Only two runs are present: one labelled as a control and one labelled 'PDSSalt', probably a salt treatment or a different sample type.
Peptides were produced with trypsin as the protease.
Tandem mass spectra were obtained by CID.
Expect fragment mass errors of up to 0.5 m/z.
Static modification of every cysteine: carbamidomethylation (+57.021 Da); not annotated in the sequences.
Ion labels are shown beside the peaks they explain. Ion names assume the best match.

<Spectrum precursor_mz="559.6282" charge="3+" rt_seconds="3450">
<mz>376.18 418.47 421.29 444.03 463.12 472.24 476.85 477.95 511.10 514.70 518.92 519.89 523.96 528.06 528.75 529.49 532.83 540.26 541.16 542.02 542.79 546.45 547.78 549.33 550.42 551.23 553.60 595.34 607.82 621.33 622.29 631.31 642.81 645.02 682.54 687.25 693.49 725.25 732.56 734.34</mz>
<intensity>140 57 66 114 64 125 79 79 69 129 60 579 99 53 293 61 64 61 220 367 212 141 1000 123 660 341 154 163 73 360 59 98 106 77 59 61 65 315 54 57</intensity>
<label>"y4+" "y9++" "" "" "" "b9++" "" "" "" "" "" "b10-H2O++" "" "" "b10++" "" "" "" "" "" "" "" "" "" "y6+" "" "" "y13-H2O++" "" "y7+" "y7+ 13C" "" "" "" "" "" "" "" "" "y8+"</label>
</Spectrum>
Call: QELVDSLGTIASSGTAK
How sure: very likely, 90%
Modifications: none | Formula: C70H121N19O28 | Calculated mass: 1675.8628 Da | Mass error: -0.0 ppm | Matched intensity: 36% | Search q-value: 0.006 | Measured neutral mass: 1675.863 Da | Residues whose order the peaks leave open: Q1-G8, G14-K17